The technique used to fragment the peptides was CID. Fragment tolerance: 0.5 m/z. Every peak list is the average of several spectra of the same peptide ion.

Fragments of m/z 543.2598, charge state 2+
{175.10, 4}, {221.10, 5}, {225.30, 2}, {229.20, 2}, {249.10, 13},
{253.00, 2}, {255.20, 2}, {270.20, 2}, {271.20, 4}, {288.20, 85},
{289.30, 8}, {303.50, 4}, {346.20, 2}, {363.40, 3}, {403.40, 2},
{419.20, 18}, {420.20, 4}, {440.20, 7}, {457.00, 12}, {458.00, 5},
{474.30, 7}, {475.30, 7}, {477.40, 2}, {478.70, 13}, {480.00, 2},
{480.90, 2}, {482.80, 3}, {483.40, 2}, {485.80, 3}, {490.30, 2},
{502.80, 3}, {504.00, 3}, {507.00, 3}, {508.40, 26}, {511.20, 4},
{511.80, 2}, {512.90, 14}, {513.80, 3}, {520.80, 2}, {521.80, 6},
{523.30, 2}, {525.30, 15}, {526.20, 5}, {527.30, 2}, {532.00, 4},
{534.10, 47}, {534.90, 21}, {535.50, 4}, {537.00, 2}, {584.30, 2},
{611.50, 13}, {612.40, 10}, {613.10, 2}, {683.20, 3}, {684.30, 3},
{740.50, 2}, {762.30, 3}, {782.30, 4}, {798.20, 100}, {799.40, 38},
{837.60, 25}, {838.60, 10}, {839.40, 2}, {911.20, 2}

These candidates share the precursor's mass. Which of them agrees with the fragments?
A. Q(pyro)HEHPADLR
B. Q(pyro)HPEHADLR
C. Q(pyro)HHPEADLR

Option B: Q(pyro)HPEHADLR. Matches (b and y ions) = 11 for A, 15 for B and 12 for C.

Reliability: 99%
Fragment ions: 175.10 [y1], 288.20 [y2], 403.40 [y3], 474.30 [y4], 611.50 [y5], 740.50 [y6], 837.60 [y7], 419.20 [y7^2], 249.10 [b2], 346.20 [b3], 475.30 [b4], 798.20 [b7], 270.20 [y2-H2O], 271.20 [y2-NH3], 221.10 [a2], 534.10 [precursor-H2O^2], 838.60 [y7 isotope]